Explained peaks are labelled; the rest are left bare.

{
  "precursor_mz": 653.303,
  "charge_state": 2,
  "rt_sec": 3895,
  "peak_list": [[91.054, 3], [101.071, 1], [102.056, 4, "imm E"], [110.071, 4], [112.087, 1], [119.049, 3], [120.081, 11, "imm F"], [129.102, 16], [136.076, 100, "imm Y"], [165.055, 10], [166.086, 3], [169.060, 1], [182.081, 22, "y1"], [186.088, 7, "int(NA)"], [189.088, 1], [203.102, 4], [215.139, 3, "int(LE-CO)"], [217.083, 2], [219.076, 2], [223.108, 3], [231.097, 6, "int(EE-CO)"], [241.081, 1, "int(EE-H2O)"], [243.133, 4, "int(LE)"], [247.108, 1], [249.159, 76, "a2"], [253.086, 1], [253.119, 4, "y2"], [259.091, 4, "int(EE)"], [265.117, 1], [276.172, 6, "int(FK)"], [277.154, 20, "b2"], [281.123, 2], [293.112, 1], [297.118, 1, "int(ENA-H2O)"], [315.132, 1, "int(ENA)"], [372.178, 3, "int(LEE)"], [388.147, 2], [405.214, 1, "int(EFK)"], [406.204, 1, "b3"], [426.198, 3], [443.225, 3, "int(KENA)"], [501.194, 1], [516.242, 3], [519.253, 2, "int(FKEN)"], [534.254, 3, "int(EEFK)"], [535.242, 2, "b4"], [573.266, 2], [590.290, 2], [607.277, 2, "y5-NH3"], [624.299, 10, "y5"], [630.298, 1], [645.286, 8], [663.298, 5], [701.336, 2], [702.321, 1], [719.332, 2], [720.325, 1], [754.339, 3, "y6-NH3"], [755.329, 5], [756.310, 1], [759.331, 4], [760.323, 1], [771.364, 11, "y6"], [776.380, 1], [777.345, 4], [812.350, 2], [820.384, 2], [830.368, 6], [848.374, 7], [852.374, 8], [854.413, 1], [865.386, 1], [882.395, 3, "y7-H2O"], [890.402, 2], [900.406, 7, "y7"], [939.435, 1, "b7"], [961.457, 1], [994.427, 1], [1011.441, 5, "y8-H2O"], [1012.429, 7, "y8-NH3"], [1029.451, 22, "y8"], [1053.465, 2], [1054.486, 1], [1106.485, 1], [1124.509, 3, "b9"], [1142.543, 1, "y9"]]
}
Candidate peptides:
1. YLEEFKENAY (0.99)
PTMs: none | Chemical formula: C61H84N12O20 | Calculated mass: 1304.5925 Da | Share of listed intensity explained: 71% | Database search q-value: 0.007 | Protein match: Protein-L-isoaspartate O-methyltransferase domain-containing protein 2 (PCMTD2, Q9NV79) | Residues: 42-51 | Observed mass: 1304.591 Da | Residues whose order the peaks leave open: K6-E7

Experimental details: The sample comes from Homo sapiens. Experimental condition: extract: MHC class I immunoprecipitated peptides. The spectra come from peptides that were not subjected to protease digestion. The instrument used was orbitrap.